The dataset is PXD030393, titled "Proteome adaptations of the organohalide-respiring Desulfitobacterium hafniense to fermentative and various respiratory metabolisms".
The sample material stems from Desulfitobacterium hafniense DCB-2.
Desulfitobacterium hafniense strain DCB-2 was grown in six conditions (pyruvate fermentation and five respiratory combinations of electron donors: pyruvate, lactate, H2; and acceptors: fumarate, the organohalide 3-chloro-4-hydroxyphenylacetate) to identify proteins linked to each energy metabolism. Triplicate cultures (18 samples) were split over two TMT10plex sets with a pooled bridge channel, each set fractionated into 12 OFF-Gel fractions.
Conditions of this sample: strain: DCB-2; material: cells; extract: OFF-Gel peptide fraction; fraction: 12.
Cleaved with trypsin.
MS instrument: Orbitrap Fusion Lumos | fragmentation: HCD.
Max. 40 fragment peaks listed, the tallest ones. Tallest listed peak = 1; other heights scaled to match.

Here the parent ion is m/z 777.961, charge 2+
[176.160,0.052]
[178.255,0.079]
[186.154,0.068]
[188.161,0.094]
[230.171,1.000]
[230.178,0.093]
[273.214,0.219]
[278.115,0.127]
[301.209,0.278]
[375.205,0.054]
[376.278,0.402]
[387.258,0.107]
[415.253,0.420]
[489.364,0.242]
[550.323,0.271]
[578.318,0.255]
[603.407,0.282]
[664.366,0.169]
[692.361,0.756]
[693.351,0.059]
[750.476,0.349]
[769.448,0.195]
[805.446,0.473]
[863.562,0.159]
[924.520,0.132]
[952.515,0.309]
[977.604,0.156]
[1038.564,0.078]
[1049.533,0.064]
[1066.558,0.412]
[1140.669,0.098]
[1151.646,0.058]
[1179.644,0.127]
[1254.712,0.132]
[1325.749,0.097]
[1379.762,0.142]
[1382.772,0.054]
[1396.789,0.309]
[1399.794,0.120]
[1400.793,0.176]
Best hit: [TMT6plex]-ANYNLFNLK[TMT6plex] (firm, 99%)
Modifications: a TMT 6/10/11-plex tag on the N-terminus and a TMT 6/10/11-plex tag on K9; Chemical formula: C67[13C]8H117N15[15N]2O18; Monoisotopic mass: 1553.8972 Da; Intensity explained: 85%; Source protein: Tryptophanase (tnaA, Q24Q61); Position in protein: 38-46; Measured neutral mass: 1553.907 Da; Order not shown by the fragments: none
Annotation:
- 230.171: tag ion
- 273.214: a1
- 278.115: internal NY
- 301.209: b1
- 375.205: internal NLF
- 376.278: y1
- 387.258: a2
- 415.253: b2
- 489.364: y2
- 550.323: a3
- 578.318: b3
- 603.407: y3
- 664.366: a4
- 692.361: b4
- 750.476: y4
- 769.448: precursor-17^2
- 805.446: b5
- 863.562: y5
- 924.520: a6
- 952.515: b6
- 977.604: y6
- 1038.564: a7
- 1049.533: b7-17
- 1066.558: b7
- 1140.669: y7
- 1151.646: a8
- 1179.644: b8
- 1254.712: y8